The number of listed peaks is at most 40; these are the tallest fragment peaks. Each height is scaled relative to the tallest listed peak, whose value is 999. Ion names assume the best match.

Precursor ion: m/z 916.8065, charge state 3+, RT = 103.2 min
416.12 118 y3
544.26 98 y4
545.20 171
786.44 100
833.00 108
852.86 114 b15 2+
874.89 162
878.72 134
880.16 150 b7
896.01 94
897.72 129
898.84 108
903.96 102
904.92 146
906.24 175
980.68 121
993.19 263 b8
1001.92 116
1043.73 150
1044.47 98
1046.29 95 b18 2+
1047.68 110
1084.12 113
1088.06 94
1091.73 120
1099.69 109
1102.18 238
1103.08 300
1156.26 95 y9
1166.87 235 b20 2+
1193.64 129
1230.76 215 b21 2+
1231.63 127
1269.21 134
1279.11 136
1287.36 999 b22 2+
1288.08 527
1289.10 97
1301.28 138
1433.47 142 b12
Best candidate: YC[Carbamidomethyl]VQLSQ[Deamidated]IQAQISALEEQLQQIR via the M+1 peak (tentative, 45%); or YC[Carbamidomethyl]VQLSQIQAQISALEEQ[Deamidated]LQQIR via the M+1 peak (speculative, 15%); or YC[Carbamidomethyl]VQLSQ[Deamidated]IQAQISALEEQ[Deamidated]LQQIR (speculative, 10%); or something unlisted (speculative, 30%)

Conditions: Protease used: trypsin. The fragments were produced by CID. The fragment scans are low resolution (about ±0.5 m/z).